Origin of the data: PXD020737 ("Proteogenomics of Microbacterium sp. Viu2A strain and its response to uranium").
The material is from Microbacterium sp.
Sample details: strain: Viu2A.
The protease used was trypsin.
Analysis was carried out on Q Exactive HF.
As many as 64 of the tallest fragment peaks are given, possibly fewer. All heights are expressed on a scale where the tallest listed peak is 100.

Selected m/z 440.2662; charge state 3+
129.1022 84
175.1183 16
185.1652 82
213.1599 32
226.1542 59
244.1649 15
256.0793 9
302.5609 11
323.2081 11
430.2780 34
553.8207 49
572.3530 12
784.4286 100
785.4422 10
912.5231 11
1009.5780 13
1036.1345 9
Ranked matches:
#1 IVPPKPDAAAALR: 0.99
PTMs: none
Chemical formula: C60H103N17O16
Mass error: -0.1 ppm
Matched intensity: 75%
Cleavages seen: 7 of 12
Marked peaks:
m/z 175.1183: y_1
m/z 185.1652: a_2
m/z 213.1599: b_2
m/z 226.1542: int PK
m/z 323.2081: int PPK
m/z 430.2780: y_4
m/z 553.8207: y_11²⁺
m/z 572.3530: y_6
m/z 784.4286: y_8
m/z 912.5231: y_9
m/z 1009.5780: y_10